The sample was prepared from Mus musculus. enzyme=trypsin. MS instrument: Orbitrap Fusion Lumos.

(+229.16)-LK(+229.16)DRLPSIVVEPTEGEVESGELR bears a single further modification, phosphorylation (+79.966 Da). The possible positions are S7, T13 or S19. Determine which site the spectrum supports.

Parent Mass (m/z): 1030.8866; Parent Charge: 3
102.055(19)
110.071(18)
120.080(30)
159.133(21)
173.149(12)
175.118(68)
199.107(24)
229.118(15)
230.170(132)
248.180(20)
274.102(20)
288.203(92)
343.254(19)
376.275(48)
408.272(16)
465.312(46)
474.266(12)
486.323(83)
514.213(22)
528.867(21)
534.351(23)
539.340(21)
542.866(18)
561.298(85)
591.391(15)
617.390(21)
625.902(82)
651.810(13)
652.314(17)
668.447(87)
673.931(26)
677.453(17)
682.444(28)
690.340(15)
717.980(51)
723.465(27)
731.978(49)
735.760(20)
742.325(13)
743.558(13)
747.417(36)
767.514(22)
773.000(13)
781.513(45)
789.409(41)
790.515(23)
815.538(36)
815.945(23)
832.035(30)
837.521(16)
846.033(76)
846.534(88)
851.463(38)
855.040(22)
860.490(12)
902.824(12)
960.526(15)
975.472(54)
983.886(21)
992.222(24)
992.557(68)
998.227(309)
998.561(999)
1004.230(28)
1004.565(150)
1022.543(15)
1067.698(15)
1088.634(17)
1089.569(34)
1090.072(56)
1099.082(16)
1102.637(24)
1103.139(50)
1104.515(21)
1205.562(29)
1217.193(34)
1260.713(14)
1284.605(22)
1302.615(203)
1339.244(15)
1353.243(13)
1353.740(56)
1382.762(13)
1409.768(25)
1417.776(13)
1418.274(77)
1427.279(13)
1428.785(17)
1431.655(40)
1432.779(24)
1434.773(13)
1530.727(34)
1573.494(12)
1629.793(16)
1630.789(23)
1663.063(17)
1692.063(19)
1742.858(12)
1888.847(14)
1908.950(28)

The site of modification is S7; the peptide is (+229.16)-LK(+229.16)DRLPS(+79.97)IVVEPTEGEVESGELR. The signal assigned to y12 at 1302.615, y13 at 1431.655 and y14 at 1530.727 is compatible with S7 and not with T13. With the modification on S7 there is a fit to y5 at 561.298, y9 at 975.472 and y12 at 1302.615; with it on S19 there is not.

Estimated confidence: secure, 99%
Assigned peaks: 175.12 (y1); 288.20 (y2); 474.27 (y4); 561.30 (y5); 690.34 (y6); 789.41 (y7); 975.47 (y9); 1104.52 (y10); 1205.56 (y11); 1302.62 (y12); 651.81 (y12 2+); 1431.66 (y13); 1530.73 (y14); 1629.79 (y15); 343.25 (b1); 815.54 (b3); 408.27 (b3 2+); 486.32 (b4 2+); 542.87 (b5 2+); 591.39 (b6 2+); 1284.61 (y12-H2O); 1908.95 (y18-H3PO4); 1089.57 (y20-H3PO4 2+); 1067.70 (b5-NH3); 534.35 (b5-NH3 2+); 625.90 (b7-H3PO4 2+); 682.44 (b8-H3PO4 2+); 731.98 (b9-H3PO4 2+); 781.51 (b10-H3PO4 2+); 846.03 (b11-H3PO4 2+); 1102.64 (b16-H3PO4 2+); 1353.24 (b21-H3PO4 2+); 1409.77 (b22-H3PO4 2+); 998.23 (prec-H3PO4 3+); 274.10 (int(ESG)); 514.21 (int(PTEGE)); 102.06 (Imm-E); 230.17 (cleaved tag); 652.31 (y12 2+ isotope); 846.53 (b11-H3PO4 2+ isotope); 998.56 (prec-H3PO4 3+ isotope); 1090.07 (y20-H3PO4 2+ isotope); 1103.14 (b16-H3PO4 2+ isotope); 1630.79 (y15 isotope)